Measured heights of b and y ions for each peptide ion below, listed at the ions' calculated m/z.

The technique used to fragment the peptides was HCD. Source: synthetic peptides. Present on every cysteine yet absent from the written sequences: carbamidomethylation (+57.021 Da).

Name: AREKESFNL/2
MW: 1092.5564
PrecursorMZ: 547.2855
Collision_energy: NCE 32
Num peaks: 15
132.102 17 y1
228.146 12 b2
246.145 58 y2
307.666 5 b5 2+
351.182 22 b6 2+
357.188 18 b3
424.717 42 b7 2+
433.716 6 y7 2+
481.738 57 b8 2+
485.283 30 b4
614.326 53 b5
701.358 45 b6
848.426 100 b7
866.425 6 y7
962.469 23 b8

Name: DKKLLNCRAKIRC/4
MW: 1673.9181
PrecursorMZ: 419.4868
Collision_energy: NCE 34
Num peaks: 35
179.048 10 y1
186.616 1 b3 2+
224.620 3 y3 2+
243.158 3 b4 2+
244.129 9 b2
268.494 1 y6 3+
288.668 1 y4 2+
299.700 3 b5 2+
321.837 3 y7 3+
324.187 2 y5 2+
335.150 14 y2
343.527 2 b8 3+
356.721 1 b6 2+
359.852 4 y8 3+
367.206 1 b9 3+
372.224 6 b3
397.546 8 y9 3+
402.237 16 y6 2+
409.905 1 b10 3+
435.241 15 y10 3+
448.234 16 y3
477.939 45 y11 3+
482.252 53 y7 2+
485.308 8 b4
499.633 1 b12 3+
520.638 7 y12 3+
539.274 100 y8 2+
550.306 2 b9 2+
576.329 4 y4
595.816 55 y9 2+
598.392 1 b5
614.353 1 b10 2+
647.366 4 y5
652.358 41 y10 2+
716.405 6 y11 2+

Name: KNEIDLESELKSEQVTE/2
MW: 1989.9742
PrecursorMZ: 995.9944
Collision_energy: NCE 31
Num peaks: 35
148.060 14 y1
243.145 31 b2
249.108 55 y2
348.177 7 y3
372.188 49 b3
476.235 14 y4
485.272 59 b4
600.299 100 b5
650.343 8 b11 2+
692.310 5 y6
693.859 9 b12 2+
696.349 11 y12 2+
713.383 53 b6
758.380 17 b13 2+
820.405 56 y7
822.410 55 b14 2+
842.425 63 b7
871.944 61 b15 2+
922.468 18 b16 2+
929.457 34 b8
933.489 31 y8
1058.500 56 b9
1062.531 12 y9
1149.563 36 y10
1171.584 99 b10
1278.606 31 y11
1299.679 36 b11
1386.711 11 b12
1391.690 23 y12
1506.717 31 y13
1515.754 28 b13
1619.801 12 y14
1643.812 15 b14
1748.844 10 y15
1862.887 7 y16

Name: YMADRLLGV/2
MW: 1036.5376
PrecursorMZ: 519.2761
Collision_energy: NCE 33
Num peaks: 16
118.086 4 y1
175.108 8 y2
288.192 1 y3
295.111 7 b2
319.142 1 b5 2+
366.148 1 b3
375.684 1 b6 2+
401.276 1 y4
557.377 7 y5
637.276 5 b5
672.404 11 y6
743.441 100 y7
750.360 6 b6
863.444 7 b7
874.482 32 y8
920.466 3 b8